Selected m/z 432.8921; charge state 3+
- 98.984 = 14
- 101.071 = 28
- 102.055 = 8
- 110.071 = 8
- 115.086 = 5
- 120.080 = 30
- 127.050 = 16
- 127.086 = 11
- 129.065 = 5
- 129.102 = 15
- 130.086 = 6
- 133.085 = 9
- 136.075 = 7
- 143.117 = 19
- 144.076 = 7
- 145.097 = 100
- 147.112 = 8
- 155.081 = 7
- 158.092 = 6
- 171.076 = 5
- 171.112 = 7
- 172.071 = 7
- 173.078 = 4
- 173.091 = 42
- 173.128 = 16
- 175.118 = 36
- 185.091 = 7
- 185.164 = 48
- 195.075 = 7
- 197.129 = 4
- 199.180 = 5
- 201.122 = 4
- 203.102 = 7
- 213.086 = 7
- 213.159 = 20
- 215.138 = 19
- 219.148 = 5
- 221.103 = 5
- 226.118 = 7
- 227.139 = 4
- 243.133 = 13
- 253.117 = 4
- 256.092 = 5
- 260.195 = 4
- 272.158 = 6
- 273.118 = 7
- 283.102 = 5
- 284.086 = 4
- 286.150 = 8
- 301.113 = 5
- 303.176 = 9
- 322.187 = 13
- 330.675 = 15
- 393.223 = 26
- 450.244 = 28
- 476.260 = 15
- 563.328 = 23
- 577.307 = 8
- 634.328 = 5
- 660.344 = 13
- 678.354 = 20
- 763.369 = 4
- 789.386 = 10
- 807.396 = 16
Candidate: [+57.0215]-VKYETELAMR, 0.30
Neutral mass: 1295.654 Da
Peak labels: {"102.055": "immonium E", "129.102": "a1", "136.075": "immonium Y", "158.092": "y1-NH3", "175.118": "y1", "330.675": "b5-H2O 2+", "577.307": "b4", "660.344": "b5-H2O", "678.354": "b5", "789.386": "b6-H2O", "807.396": "b6"}

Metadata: Enzymatic digestion was performed using trypsin. Fragmentation: HCD.